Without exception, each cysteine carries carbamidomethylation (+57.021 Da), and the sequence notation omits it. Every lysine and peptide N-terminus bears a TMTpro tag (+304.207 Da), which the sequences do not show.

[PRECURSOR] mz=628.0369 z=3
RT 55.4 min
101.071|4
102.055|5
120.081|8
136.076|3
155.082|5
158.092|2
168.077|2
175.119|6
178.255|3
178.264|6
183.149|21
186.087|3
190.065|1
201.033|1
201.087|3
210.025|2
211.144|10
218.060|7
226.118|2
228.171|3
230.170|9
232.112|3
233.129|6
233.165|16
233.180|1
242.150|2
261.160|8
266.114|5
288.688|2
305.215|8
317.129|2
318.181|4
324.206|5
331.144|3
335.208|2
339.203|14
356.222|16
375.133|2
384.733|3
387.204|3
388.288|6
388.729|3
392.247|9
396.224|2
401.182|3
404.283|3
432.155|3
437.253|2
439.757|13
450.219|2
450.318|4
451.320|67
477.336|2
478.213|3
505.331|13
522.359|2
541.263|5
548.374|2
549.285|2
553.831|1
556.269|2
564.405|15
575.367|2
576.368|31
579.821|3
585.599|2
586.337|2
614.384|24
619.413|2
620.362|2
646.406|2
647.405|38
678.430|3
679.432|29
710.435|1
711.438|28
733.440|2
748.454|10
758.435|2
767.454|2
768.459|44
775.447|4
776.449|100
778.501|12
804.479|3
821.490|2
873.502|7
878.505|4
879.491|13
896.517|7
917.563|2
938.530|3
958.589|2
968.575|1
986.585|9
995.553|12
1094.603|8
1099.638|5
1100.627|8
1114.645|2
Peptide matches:
1) SLAAEPIQGPYK [99%]
Mods: only the fixed ones
Elemental formula: C74[13C]14H142N16[15N]4O24
Theoretical neutral mass: 1881.0857 Da
Explained intensity: 64%
Cleavages seen: 11 of 11
Observed mass: 1881.089 Da
Order taken from the database: none
Assignments:
101.07,imm Q
102.06,imm E
136.08,imm Y
155.08,internal-GP
158.09,internal-QG-CO
183.15,internal-PI-CO
186.09,internal-QG
201.09,internal-AE
211.14,internal-PI
242.15,internal-IQ
305.22,cleaved tag
339.20,internal-PIQ
356.22,y3++
384.73,y4++
392.25,b1
396.22,internal-PIQG
451.32,y1
477.34,a2
505.33,b2
548.37,a3
553.83,y7++
576.37,b3
614.38,y2
619.41,a4
647.41,b4
711.44,y3
748.45,a5
758.44,b5-H2O
768.46,y4
776.45,b5
873.50,b6
879.49,y5-NH3
896.52,y5
958.59,a7
968.58,b7-H2O
986.59,b7
1114.65,b8

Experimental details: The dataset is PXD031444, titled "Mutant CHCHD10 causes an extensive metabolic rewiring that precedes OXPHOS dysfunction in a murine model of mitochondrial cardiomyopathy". Biological source: Mus musculus. Conditions of this sample: material: heart. The peptides come from proteins digested with trypsin. Fragmentation was carried out by HCD, with Orbitrap Fusion Lumos as the instrument.